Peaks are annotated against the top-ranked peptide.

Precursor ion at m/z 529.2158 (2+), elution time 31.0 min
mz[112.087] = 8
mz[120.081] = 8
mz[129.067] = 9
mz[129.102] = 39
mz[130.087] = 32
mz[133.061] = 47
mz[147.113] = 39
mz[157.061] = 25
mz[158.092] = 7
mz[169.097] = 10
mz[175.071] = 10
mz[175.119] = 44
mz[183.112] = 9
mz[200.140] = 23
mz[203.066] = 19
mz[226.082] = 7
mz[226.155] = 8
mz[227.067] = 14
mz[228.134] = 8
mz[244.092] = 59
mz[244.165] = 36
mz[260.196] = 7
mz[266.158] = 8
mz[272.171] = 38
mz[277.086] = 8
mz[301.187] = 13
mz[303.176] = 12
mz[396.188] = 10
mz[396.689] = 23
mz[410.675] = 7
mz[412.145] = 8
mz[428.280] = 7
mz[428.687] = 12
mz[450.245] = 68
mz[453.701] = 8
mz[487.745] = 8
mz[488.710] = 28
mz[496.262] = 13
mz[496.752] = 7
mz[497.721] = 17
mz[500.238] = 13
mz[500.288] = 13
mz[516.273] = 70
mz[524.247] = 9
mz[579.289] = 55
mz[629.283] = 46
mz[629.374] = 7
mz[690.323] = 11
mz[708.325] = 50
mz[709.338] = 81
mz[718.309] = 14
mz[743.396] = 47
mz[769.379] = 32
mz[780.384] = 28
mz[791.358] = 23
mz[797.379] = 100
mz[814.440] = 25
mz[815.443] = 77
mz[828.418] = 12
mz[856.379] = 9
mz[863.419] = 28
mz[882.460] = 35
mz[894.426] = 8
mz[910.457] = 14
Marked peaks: 175.119 -> y1, 303.176 -> y2, 450.245 -> y3, 579.289 -> y4, 708.325 -> y5, 203.066 -> b2, 158.092 -> y1-NH3, 690.323 -> y5-H2O, 175.071 -> a2, 112.087 -> immonium R-NH3, 120.081 -> immonium F
Plausible peptides: {"SDM(ox)EEFQR": "99%"}
Chemical formula: C42H64N12O18S | Error: -1.1 ppm | Cleavages seen: 6 of 7 | Taxon: Drosophila melanogaster | Measured neutral mass: 1056.417 Da

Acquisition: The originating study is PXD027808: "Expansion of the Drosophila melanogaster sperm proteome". Derived from Drosophila melanogaster. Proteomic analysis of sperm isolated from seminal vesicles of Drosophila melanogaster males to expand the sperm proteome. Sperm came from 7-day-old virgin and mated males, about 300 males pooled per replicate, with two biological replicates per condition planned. The sample: strain: w1118; material: sperm from seminal vesicles; time: 7 days old; medium: cornmeal medium. Proteins were proteolysed with trypsin. Which instrument? Q Exactive.